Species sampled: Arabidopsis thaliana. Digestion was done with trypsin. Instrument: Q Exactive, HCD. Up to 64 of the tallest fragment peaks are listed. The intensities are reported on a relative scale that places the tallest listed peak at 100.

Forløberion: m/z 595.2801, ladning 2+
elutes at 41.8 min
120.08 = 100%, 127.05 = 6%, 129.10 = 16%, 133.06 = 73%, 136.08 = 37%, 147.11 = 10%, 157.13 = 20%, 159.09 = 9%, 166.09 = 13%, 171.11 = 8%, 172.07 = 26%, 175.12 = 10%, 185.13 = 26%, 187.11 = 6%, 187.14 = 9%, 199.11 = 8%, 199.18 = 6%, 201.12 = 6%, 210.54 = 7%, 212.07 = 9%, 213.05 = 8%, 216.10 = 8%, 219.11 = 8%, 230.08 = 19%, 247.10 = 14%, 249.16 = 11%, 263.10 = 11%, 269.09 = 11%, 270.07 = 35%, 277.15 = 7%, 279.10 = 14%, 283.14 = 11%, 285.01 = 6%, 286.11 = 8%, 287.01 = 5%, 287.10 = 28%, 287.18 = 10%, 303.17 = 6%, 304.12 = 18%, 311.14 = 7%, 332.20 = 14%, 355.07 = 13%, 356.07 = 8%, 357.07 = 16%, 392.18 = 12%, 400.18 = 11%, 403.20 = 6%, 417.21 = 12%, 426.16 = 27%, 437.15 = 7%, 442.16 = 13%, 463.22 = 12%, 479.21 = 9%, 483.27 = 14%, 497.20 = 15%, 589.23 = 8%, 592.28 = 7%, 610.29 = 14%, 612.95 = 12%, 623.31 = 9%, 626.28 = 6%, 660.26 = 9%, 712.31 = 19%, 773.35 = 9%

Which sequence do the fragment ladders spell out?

Given a precursor m/z of 595.2801 and a charge of 2+, the neutral mass equals 1188.546 Da.

For the y series, read from the C-terminus and start from water plus a proton (19.018):
y1 133.06: +114.04 = N
y2 247.10: +114.04 = N
y3 304.12: +57.02 = G
y4 417.21: +113.09 = L/I
Going from the last y ion to the whole peptide (MH+): 772.34 = a stretch of undetermined residues

b ladder as read from the N-terminus, with a proton (1.007) as the base:
b2 185.13: +184.12 = a gap consistent with A + L/I
b3 332.20: +147.07 = F
b5 610.29: +278.09 = a gap consistent with D + Y, or F + M, or M + M(+15.99)
b6 773.35: +163.06 = Y

These steps get as far as {184.12}F{278.09}YLGNN, leaving the gaps open. L is written for L/I.

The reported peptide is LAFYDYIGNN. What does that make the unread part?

- LA: calculated 184.121, observed 184.12
- YD: calculated 278.090, observed 278.09
Whole peptide: calculated 1188.545 Da, measured 1188.546.

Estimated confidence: near certain, 99%
Labelled peaks: y1 (133.06), y2 (247.10), y3 (304.12), y4 (417.21), b2 (185.13), b3 (332.20), b5 (610.29), b6 (773.35), y2-NH3 (230.08), y3-H2O (286.11), y3-NH3 (287.10), y4-NH3 (400.18), b5-H2O (592.28), a2 (157.13), internal-IG (171.11), internal-GN (172.07), internal-AF (219.11), internal-YI-CO (249.16), internal-YI (277.15), internal-YD (279.10), internal-FY-CO (283.14), internal-FY (311.14), internal-DYI (392.18), internal-FYD (426.16), internal-YDY (442.16), internal-AFYD (497.20), internal-FYDY (589.23), imm. F (120.08), imm. Y (136.08)